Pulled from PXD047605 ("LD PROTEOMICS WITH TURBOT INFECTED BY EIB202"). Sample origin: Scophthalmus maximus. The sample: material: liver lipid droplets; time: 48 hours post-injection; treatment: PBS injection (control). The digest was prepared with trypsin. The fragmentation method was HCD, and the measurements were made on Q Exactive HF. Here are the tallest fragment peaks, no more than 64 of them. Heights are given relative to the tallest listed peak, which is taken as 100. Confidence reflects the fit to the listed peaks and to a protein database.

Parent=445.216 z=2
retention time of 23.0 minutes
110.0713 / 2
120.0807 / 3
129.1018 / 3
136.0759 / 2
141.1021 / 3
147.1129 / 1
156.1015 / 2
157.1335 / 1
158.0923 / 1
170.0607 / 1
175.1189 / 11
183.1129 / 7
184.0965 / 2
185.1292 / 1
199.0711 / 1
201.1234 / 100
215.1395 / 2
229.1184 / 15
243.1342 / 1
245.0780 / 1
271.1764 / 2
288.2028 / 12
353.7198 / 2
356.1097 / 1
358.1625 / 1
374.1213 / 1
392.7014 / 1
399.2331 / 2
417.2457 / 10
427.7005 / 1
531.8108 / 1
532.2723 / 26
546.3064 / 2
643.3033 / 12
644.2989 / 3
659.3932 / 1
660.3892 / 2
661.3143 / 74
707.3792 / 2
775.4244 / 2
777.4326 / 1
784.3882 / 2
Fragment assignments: 175.1189 [y1], 288.2028 [y2], 417.2457 [y3], 532.2723 [y4], 661.3143 [y5], 229.1184 [b2], 358.1625 [b3], 158.0923 [y1-17], 271.1764 [y2-17], 399.2331 [y3-18], 643.3033 [y5-18], 201.1234 [a2], 215.1395 [int LE-28], 243.1342 [int LE], 245.0780 [int ED], 356.1097 [int EDE-18], 374.1213 [int EDE]
Assignment: DLEDELR (probable)
Elemental formula: C36H60N10O16
Theoretical neutral mass: 888.4189 Da
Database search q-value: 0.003
Measured neutral mass: 888.417 Da
Residues the ladder does not order: D1-L2